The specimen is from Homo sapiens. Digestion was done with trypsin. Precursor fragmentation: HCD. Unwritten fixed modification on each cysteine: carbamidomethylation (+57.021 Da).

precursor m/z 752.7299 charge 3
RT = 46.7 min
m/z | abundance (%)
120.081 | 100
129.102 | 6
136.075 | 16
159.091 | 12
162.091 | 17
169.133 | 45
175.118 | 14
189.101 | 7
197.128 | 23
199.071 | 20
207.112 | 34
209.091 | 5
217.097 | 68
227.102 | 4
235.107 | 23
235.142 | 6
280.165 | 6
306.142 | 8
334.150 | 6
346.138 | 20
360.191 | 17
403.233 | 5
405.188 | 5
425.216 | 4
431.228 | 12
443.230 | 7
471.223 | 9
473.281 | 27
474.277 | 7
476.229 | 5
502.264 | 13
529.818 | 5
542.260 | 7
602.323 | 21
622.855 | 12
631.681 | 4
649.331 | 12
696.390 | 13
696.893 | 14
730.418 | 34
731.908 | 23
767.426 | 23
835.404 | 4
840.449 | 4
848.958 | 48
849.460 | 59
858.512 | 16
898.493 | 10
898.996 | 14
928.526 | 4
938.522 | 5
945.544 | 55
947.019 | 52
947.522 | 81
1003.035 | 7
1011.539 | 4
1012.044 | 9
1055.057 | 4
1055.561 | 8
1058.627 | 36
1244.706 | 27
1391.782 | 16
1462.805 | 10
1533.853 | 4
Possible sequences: {"FSEPVYAAFWLSKKENAIR": "99%"}
Precursor error: -2.7 ppm
Measured neutral mass: 2255.168 Da
Residues the ladder does not order: N16-I18
Interpreted peaks: 175.118 y1; 473.281 y4; 602.323 y5; 730.418 y6; 858.512 y7; 945.544 y8; 1058.627 y9; 529.818 y9^2+; 1244.706 y10; 622.855 y10^2+; 1391.782 y11; 696.390 y11^2+; 1462.805 y12; 731.908 y12^2+; 1533.853 y13; 767.426 y13^2+; 848.958 y14^2+; 898.493 y15^2+; 947.019 y16^2+; 631.681 y16^3+; 1011.539 y17^2+; 1055.057 y18^2+; 235.107 b2; 928.526 y8-NH3; 840.449 y14-NH3^2+; 1003.035 y17-NH3^2+; 217.097 b2-H2O; 346.138 b3-H2O; 542.260 b5-H2O; 207.112 a2; 169.133 internal PV-CO; 197.128 internal PV; 209.091 internal EP-H2O; 227.102 internal EP; 306.142 internal YAA; 360.191 internal PVY; 405.188 internal AFW; 431.228 internal PVYA; 476.229 internal AAFW; 502.264 internal PVYAA; 649.331 internal PVYAAF; 120.081 F immonium; 136.075 Y immonium; 159.091 W immonium; 696.893 y11^2+ isotope; 849.460 y14^2+ isotope; 898.996 y15^2+ isotope; 947.522 y16^2+ isotope; 1012.044 y17^2+ isotope; 1055.561 y18^2+ isotope